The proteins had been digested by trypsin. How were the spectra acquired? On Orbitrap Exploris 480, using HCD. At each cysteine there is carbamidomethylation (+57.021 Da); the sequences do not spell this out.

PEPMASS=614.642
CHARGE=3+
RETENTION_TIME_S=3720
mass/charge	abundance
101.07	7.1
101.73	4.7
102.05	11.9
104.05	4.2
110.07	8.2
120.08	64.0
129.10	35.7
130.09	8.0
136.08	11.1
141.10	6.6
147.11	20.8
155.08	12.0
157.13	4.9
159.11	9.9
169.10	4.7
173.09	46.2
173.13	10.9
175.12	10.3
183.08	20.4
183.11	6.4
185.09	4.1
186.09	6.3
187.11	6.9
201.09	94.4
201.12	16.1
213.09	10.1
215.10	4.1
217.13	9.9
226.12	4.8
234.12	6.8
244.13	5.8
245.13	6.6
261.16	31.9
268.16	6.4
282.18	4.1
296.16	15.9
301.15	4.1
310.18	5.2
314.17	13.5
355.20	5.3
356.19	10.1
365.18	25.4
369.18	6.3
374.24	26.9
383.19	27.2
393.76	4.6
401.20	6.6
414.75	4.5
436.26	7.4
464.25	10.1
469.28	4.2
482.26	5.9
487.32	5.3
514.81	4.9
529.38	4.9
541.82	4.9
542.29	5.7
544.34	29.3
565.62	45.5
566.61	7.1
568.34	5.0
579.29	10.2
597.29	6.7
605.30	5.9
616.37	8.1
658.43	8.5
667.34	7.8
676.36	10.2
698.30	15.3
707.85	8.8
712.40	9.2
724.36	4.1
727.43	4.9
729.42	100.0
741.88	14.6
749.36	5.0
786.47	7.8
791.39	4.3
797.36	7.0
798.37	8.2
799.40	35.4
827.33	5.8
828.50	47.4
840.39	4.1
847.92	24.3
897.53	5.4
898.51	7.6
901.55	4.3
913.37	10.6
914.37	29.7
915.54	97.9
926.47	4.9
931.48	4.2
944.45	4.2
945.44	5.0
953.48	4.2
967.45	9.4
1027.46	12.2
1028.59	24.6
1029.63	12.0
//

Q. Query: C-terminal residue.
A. The residue is lysine (K).

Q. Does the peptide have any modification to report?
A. No, there is none to report.

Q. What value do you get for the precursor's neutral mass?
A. Evaluating 3 × (m/z − 1.00728) gives 1840.904 Da.

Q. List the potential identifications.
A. FPDMSEAYDKELIRK (firm)

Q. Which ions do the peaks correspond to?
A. 102.05 immonium E | 104.05 immonium M | 120.08 immonium F | 129.10 y1-H2O | 130.09 y1-NH3 | 136.08 immonium Y | 147.11 y1 | 217.13 a2 | 245.13 b2 | 393.76 y6^2+ | 529.38 y4 | 565.62 y14^3+ | 658.43 y5 | 676.36 y11^2+ | 741.88 y12^2+ | 799.40 y13^2+ | 847.92 y14^2+ | 901.55 y7
Likely co-fragmented peptide: EALSVNAGIINK (2+), giving 201.09 b2 | 261.16 y2 | 314.17 b3 | 374.24 y3 | 401.20 b4 | 487.32 y4 | 544.34 y5 | 729.42 y7 | 828.50 y8